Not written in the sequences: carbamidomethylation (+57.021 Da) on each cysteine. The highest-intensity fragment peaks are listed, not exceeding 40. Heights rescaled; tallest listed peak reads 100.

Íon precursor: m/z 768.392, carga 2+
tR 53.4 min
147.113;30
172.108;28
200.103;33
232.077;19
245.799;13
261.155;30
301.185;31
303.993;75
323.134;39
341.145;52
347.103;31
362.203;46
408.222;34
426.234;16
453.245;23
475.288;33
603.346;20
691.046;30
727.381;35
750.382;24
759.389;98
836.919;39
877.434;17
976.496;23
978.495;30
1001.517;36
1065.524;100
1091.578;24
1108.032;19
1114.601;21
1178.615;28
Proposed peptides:
1) QAGTISM(ox)DLQLTNK, confident, 99%
Modified residues: oxidation on M7 | Molecular formula: C63H110N18O24S | Monoisotopic mass: 1534.7661 Da | Bond coverage: 9 of 13 | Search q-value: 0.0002 | Protein's organism: Bos taurus | Observed mass: 1534.769 Da | Order not fixed by the main ion series: Q1-A2, G3-T4, M7-L9
Labelled peaks:
mz,ion
147.113,y1
172.108,a2
200.103,b2
261.155,y2
341.145,b4-NH3
362.203,y3
453.245,b5-H2O
475.288,y4
603.346,y5
759.389,precursor-H2O^2
978.495,y8
1065.524,y9
1178.615,y10

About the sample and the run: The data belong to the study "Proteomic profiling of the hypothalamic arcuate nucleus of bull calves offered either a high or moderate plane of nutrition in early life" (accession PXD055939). The sample was taken from Bos taurus. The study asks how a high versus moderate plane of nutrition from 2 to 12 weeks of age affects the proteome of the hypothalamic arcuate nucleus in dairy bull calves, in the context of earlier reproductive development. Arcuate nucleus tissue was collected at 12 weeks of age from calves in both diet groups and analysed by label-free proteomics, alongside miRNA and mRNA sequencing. Experimental condition: material: hypothalamic arcuate nucleus. The enzyme used for digestion was trypsin. Spectra were recorded on Q Exactive HF using HCD fragmentation.